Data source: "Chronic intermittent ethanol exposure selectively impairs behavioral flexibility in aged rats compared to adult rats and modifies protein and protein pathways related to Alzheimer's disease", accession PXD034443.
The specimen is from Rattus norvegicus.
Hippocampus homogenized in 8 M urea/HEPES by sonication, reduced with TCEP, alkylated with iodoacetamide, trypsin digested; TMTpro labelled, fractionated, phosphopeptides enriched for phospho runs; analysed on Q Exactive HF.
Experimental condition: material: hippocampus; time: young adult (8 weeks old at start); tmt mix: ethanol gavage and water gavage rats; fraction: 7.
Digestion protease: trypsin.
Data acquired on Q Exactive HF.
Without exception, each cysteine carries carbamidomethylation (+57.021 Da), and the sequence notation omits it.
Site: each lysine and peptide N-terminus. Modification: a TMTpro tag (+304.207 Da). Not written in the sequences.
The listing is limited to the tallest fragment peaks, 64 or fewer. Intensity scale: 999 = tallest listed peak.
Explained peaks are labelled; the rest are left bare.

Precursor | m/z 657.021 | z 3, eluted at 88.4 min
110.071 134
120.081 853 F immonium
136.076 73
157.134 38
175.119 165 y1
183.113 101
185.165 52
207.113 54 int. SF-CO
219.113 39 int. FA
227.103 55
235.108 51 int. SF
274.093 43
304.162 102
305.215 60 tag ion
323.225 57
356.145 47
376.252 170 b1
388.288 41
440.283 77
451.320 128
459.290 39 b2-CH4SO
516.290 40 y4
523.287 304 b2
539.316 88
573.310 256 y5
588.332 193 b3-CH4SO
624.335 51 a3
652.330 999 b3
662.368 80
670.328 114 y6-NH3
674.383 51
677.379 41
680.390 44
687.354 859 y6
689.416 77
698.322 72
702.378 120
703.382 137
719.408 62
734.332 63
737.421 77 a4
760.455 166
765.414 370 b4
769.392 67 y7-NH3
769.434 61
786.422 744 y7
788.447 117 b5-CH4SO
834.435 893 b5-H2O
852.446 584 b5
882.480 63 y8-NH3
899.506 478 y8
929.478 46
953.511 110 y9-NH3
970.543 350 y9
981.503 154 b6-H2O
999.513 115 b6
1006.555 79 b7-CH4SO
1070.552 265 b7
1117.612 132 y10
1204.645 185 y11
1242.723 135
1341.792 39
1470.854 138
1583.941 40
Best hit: AM(+15.99)ELSFALVNGNNIR [99%]
Modified residues: oxidation on M2
Elemental formula: C79[13C]7H142N22[15N]2O26S
Monoisotopic mass: 1968.0423 Da
Matched intensity: 79%
Bond coverage: 12 of 14
Protein: AP-1 complex subunit gamma (Ap1g1, A0A8I5Y697)
Position in protein: 393-407
Precursor neutral mass: 1968.041 Da
Order taken from the database: N12-I14